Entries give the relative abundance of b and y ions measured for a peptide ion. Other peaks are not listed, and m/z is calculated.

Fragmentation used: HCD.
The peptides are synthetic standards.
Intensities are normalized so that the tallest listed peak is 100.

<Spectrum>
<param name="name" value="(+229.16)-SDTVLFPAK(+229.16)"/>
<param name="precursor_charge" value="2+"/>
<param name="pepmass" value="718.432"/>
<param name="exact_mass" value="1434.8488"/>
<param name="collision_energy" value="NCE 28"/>
<mz>544.366 745.429 632.345 892.498 432.229 691.434 533.277 376.276 804.518 1004.634 317.202 447.313 903.586 1060.588 1119.661 560.334 989.551</mz>
<intensity>100 66 49 46 42 40 32 31 19 12 8 6 6 4 3 2 1</intensity>
<label>"y3" "b5" "b4" "b6" "b2" "y4" "b3" "y1" "y5" "y7" "b1" "y2" "y6" "b8" "y8" "y8^2" "b7"</label>
</Spectrum>

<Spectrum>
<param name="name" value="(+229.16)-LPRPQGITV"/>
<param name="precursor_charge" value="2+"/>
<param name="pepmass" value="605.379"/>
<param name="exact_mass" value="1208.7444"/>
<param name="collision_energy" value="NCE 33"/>
<mz>343.254 867.505 219.134 546.840 496.316 614.351 411.263 439.774 991.625</mz>
<intensity>100 91 55 55 27 18 9 9 9</intensity>
<label>"b1" "y8" "y2" "b8^2" "b7^2" "y6" "b5^2" "b6^2" "b7"</label>
</Spectrum>

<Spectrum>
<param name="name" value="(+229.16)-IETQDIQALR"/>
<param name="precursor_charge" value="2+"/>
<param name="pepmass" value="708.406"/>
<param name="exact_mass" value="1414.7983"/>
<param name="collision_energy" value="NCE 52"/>
<mz>175.119 472.297 816.430 343.254 573.345 600.383 701.403 288.203 359.240 487.299 715.410 929.514 944.516</mz>
<intensity>100 75 64 57 26 25 13 10 9 7 2 2 1</intensity>
<label>"y1" "b2" "b5" "b1" "b3" "y5" "b4" "y2" "y3" "y4" "y6" "b6" "y8"</label>
</Spectrum>

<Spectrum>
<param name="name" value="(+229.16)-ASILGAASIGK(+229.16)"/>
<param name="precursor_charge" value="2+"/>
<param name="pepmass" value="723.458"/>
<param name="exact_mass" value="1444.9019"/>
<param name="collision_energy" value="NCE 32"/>
<mz>832.509 501.323 614.407 433.297 945.593 388.239 704.450 633.413 301.207 742.466 671.429 813.503 900.535 1145.709 546.381 775.488 376.276 1058.677 1013.619 1070.641</mz>
<intensity>100 84 82 72 60 55 49 48 47 44 37 35 28 28 26 26 24 14 11 8</intensity>
<label>"y7" "b3" "b4" "y2" "y8" "b2" "y5" "y4" "b1" "b6" "b5" "b7" "b8" "y10" "y3" "y6" "y1" "y9" "b9" "b10"</label>
</Spectrum>

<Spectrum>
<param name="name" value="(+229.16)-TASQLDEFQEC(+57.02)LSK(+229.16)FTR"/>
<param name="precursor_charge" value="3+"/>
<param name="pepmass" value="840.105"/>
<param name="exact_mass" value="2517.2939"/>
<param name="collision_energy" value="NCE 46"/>
<mz>617.346 845.457 331.218 489.287 402.255 175.119 974.499 730.430 276.167 423.235 867.525 1140.640 1269.682 980.609 570.823 1121.568 1397.741 780.493 390.750 434.266 490.808 772.908 1249.626 1378.669 1544.809 635.345</mz>
<intensity>100 87 73 71 65 55 32 21 12 12 12 10 7 6 5 5 5 4 2 2 2 2 2 2 2 1</intensity>
<label>"b4" "b6" "b1" "b3" "b2" "y1" "b7" "b5" "y2" "y3" "y5" "y7" "y8" "y6" "y7^2" "b8" "y9" "y4" "y4^2" "y5^2" "y6^2" "y10^2" "b9" "b10" "y10" "y8^2"</label>
</Spectrum>

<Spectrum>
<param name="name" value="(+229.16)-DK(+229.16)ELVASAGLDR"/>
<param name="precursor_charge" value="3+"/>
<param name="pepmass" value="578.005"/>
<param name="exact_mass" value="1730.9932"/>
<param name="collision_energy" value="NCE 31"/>
<mz>779.448 175.119 665.393 522.329 472.794 416.252 694.409 557.847 689.358 601.363 636.882 721.935 345.197 618.321 901.510 351.731 460.251 531.289 1030.553 944.582 1043.650</mz>
<intensity>100 55 45 44 37 35 34 31 27 22 14 14 12 12 11 5 5 5 3 2 1</intensity>
<label>"b11^2" "y1" "b9^2" "b5^2" "b4^2" "b3^2" "y11^2" "b6^2" "y7" "b7^2" "b8^2" "b10^2" "b1" "y6" "y9" "b2^2" "y4" "y5" "y10" "b4" "b5"</label>
</Spectrum>

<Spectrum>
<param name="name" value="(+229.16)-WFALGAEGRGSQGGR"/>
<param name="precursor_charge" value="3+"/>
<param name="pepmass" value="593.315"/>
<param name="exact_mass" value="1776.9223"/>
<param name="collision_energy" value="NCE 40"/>
<mz>634.355 387.702 563.318 561.274 681.847 804.461 416.250 175.119 608.313 747.439 802.413 289.162 504.252 516.253 572.794 774.397 1004.540 609.335 232.140 417.220 745.391 1031.498 487.742 681.362 773.902 1061.562 1144.582 359.191 1215.619 1362.687 637.846 903.439 974.476</mz>
<intensity>100 86 69 59 51 47 46 44 22 22 19 16 13 12 11 9 9 7 6 6 6 6 4 3 3 3 3 2 2 2 1 1 1</intensity>
<label>"b3" "y8^2" "b2" "y6" "y14^2" "b5" "b1" "y1" "y13^2" "b4" "b14^2" "y3" "y5" "y11^2" "y12^2" "y8" "b7" "b9^2" "y2" "y4" "b12^2" "y11" "y10^2" "b11^2" "b13^2" "b8" "y12" "y7^2" "y13" "y14" "b10^2" "y9" "y10"</label>
</Spectrum>